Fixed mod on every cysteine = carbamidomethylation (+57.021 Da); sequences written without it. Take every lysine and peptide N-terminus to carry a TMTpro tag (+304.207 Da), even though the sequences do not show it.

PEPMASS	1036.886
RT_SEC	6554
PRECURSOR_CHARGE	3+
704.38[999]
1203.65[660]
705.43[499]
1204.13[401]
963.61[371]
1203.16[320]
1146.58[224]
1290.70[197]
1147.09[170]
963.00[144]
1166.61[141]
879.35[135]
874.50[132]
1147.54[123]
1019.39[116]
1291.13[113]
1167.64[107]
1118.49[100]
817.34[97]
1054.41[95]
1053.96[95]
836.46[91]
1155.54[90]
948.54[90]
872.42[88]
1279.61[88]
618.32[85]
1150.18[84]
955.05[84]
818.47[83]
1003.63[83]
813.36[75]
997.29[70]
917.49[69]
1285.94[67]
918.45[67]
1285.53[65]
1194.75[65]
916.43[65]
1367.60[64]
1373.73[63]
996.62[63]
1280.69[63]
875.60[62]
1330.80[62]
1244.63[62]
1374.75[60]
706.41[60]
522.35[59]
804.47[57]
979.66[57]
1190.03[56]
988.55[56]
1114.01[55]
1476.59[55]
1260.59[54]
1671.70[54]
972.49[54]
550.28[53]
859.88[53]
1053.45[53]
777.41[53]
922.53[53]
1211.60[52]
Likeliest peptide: TVIGELDPASGDVIASLYEGLPGEVFR
ID confidence: 0.90
Bonds covered: 13 of 26; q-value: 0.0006; Source protein: GDP-mannose 6-dehydrogenase (KY5_0166c, A0A291Q116); Residues: 177-203; Organism: Streptomyces formicae; Order not shown by the fragments: T1-I3, G4-E5, D7-A9, S10-I14, P22-G23, E24-R27
Identified fragments: 704.38 = y6; 705.43 = y6+i; 1203.16 = b21^2; 1146.58 = b20^2; 963.00 = b17-H2O^2; 1166.61 = y10; 874.50 = y8; 1167.64 = y10+i; 1118.49 = b19^2; 817.34 = y7; 1053.96 = b18^2; 836.46 = b14^2; 872.42 = b15^2; 1279.61 = y11; 618.32 = b3; 955.05 = y18^2; 1003.63 = y9; 917.49 = b6; 1280.69 = y11+i; 875.60 = y8+i; 804.47 = b5; 550.28 = y4

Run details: Species sampled: Streptomyces formicae. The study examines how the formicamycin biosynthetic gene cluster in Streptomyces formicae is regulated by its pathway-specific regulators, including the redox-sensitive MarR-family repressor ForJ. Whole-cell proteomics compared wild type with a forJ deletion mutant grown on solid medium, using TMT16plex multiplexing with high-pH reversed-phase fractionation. Conditions of this sample: material: whole-cell biomass; medium: SFM agar; time: 5 days growth. Protease used: trypsin. Instrument = Orbitrap Eclipse; fragmentation = CID. Expect fragment mass errors of up to 0.5 m/z.